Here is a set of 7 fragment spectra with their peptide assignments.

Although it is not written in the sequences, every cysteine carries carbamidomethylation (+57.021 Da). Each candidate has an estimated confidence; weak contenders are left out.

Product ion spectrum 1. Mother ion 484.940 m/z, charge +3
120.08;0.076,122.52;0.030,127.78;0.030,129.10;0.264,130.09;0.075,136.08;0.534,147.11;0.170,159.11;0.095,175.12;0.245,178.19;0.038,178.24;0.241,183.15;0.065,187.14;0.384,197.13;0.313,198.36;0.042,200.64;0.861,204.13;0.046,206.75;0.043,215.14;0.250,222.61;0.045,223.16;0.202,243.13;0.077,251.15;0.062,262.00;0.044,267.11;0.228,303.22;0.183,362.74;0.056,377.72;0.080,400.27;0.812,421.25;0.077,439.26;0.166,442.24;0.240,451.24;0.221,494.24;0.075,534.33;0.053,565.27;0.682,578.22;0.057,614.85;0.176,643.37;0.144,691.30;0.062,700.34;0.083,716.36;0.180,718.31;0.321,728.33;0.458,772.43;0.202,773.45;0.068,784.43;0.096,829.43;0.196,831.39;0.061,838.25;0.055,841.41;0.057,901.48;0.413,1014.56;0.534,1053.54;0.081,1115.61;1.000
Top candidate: (-17.03)-QLTLIEAAVNIER (90%)
Backbone bonds with an ion: 5 of 12
Annotated peaks: 175.12 -> y1, 197.13 -> a2, 377.72 -> y7-H2O 2+, 421.25 -> b4-H2O, 439.26 -> b4, 442.24 -> y8-H2O 2+, 451.24 -> y8 2+, 534.33 -> b5-H2O, 614.85 -> y11 2+, 772.43 -> y7, 901.48 -> y8, 1014.56 -> y9

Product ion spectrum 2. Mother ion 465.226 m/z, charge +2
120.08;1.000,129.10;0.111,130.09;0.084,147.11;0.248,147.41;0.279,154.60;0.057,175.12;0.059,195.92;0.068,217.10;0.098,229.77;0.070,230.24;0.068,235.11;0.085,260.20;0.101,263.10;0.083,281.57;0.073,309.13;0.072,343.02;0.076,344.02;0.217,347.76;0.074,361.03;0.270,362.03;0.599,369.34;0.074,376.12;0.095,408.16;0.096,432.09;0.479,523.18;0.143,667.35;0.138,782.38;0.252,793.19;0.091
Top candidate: FDMEFIK (95%)
Backbone bonds with an ion: 5 of 6
Annotated peaks: 120.08 -> imm(F), 129.10 -> y1-H2O, 130.09 -> y1-NH3, 147.11 -> y1, 235.11 -> a2, 260.20 -> y2, 263.10 -> b2, 376.12 -> internal DME, 408.16 -> internal MEF, 523.18 -> b4, 667.35 -> y5, 782.38 -> y6

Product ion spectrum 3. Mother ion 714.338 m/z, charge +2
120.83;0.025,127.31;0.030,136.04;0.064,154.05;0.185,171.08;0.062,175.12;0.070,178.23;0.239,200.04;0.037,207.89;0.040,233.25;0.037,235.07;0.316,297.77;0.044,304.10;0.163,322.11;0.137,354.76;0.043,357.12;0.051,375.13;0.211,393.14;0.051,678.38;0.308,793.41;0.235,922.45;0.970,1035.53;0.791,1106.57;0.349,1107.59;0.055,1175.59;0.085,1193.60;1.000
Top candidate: SM(+15.99)SAIEDSTTLTR (99%)
Backbone bonds with an ion: 7 of 12
Annotated peaks: 171.08 -> b2-CH4SO, 175.12 -> y1, 235.07 -> b2, 304.10 -> b3-H2O, 322.11 -> b3, 375.13 -> b4-H2O, 393.14 -> b4, 678.38 -> y6, 793.41 -> y7, 922.45 -> y8, 1035.53 -> y9, 1106.57 -> y10, 1175.59 -> y11-H2O, 1193.60 -> y11

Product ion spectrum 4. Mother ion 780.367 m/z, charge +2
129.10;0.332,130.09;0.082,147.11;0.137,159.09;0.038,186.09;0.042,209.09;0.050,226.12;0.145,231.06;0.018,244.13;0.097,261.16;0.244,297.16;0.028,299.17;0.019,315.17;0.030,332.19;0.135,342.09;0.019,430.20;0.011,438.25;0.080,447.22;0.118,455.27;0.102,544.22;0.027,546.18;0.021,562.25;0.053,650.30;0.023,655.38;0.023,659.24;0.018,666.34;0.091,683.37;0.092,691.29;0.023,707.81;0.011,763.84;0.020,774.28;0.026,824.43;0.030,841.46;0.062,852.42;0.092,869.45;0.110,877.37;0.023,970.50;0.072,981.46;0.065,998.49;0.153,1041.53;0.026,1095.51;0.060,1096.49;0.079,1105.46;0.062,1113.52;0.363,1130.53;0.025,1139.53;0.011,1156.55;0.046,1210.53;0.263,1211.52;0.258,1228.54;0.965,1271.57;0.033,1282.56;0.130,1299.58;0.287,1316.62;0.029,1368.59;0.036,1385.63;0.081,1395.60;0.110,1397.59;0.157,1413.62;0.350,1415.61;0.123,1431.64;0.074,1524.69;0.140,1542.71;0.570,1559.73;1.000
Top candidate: QGIRPMWEDDANK (99%)
Backbone bonds with an ion: 10 of 12
Annotated peaks: 129.10 -> y1-H2O, 130.09 -> y1-NH3, 147.11 -> y1, 159.09 -> imm(W), 186.09 -> b2, 231.06 -> internal DD, 244.13 -> y2-NH3, 261.16 -> y2, 299.17 -> b3, 315.17 -> y3-NH3, 332.19 -> y3, 430.20 -> y4-NH3, 438.25 -> b4-NH3, 447.22 -> y4, 455.27 -> b4, 544.22 -> internal PMWE, 546.18 -> internal WEDD, 562.25 -> y5, 650.30 -> b11 2+, 666.34 -> b6-NH3, 683.37 -> b6, 691.29 -> y6, 774.28 -> internal PMWEDD, 841.46 -> a7, 852.42 -> b7-NH3, 869.45 -> b7, 877.37 -> y7, 970.50 -> a8, 981.46 -> b8-NH3, 998.49 -> b8, 1095.51 -> b9-H2O, 1096.49 -> b9-NH3, 1105.46 -> y9, 1113.52 -> b9, 1210.53 -> b10-H2O, 1211.52 -> b10-NH3, 1228.54 -> b10, 1282.56 -> b11-NH3, 1299.58 -> b11, 1385.63 -> a12, 1413.62 -> b12, 1559.73 -> parent

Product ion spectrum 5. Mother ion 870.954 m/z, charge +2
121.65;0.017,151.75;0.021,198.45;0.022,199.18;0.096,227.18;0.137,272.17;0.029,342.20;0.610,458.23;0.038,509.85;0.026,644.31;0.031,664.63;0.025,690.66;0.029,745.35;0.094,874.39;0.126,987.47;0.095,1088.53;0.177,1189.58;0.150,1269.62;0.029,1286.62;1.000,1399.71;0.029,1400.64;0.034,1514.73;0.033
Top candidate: LLDLPTTLETADDAPR (99%)
Backbone bonds with an ion: 11 of 15
Annotated peaks: 199.18 -> a2, 227.18 -> b2, 272.17 -> y2, 342.20 -> b3, 458.23 -> y4, 644.31 -> y6, 745.35 -> y7, 874.39 -> y8, 987.47 -> y9, 1088.53 -> y10, 1189.58 -> y11, 1269.62 -> y12-NH3, 1286.62 -> y12, 1399.71 -> y13, 1514.73 -> y14

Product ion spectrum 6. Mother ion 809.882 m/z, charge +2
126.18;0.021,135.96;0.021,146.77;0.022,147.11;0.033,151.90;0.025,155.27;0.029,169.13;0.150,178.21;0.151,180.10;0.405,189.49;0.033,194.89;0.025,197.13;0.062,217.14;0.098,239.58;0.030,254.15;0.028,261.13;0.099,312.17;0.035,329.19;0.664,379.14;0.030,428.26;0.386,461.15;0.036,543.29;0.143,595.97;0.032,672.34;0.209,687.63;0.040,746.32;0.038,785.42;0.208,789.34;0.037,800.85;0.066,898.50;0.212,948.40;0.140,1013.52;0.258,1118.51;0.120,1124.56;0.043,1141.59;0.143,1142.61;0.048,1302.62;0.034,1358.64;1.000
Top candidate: LM(+15.99)GCQDLLEDVPGR (99%)
Backbone bonds with an ion: 9 of 13
Annotated peaks: 197.13 -> b2-CH4SO, 254.15 -> b3-CH4SO, 261.13 -> b2, 312.17 -> y3-NH3, 329.19 -> y3, 428.26 -> y4, 543.29 -> y5, 672.34 -> y6, 785.42 -> y7, 898.50 -> y8, 1013.52 -> y9, 1124.56 -> y10-NH3, 1141.59 -> y10, 1358.64 -> y12

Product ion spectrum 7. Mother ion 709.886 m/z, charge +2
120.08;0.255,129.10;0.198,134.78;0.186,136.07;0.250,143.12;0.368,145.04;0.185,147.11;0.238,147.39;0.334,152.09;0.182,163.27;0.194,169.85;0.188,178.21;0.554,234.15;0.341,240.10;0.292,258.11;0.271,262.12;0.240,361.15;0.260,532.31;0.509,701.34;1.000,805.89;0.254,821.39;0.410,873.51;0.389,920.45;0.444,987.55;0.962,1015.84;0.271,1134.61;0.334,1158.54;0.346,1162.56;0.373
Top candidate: VANFNDLLSGQIK (90%)
Backbone bonds with an ion: 4 of 12
Annotated peaks: 120.08 -> imm(F), 129.10 -> y1-H2O, 143.12 -> a2, 147.11 -> y1, 532.31 -> y5, 873.51 -> y8, 987.55 -> y9

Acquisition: The study's record names Spodoptera frugiperda and Trichoplusia ni. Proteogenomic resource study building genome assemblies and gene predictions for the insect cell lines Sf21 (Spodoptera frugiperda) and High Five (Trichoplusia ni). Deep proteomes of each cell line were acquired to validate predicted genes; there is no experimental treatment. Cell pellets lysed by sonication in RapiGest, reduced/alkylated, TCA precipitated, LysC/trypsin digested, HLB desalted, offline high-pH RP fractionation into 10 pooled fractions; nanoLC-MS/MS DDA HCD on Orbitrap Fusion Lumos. The proteins were cleaved with trypsin. Note that fragments of known charge are reported as if singly charged.